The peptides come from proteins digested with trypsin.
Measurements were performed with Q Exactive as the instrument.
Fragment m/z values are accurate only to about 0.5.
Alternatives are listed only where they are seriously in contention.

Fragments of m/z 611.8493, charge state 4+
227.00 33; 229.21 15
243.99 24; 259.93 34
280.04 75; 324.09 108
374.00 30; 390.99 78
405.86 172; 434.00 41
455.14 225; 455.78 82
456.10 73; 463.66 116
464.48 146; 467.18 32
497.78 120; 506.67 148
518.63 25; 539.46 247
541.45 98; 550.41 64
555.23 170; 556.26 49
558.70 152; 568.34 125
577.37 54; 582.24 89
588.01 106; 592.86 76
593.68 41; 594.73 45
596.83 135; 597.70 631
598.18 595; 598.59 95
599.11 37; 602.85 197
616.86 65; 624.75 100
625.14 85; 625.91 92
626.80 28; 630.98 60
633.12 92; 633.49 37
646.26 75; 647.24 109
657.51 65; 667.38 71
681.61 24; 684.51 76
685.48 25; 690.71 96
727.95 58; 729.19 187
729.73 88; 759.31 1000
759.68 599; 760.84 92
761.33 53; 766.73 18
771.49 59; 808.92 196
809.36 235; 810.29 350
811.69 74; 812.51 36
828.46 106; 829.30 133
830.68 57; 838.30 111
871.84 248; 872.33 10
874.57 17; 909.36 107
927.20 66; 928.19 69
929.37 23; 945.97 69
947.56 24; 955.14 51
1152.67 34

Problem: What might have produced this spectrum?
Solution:
1. VGKDETVRVPIPPEVGSEPVVIK	99%

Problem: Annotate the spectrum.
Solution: 759.31 [b14^2] | 597.70 [b11^2] | 809.36 [b15^2] | 729.19 [b7 or b21^3] | 555.23 [y5] | 464.48 [y9^2] | 568.34 [y11-H2O^2] | 828.46 [y8] | 588.01 [b17^3] | 541.45 [b10^2] | 684.51 [y6] | 667.38 [y6-NH3] | 771.49 [y7] | 577.37 [y11^2] | 556.26 [y5 iso1] | 685.48 [y6 iso1]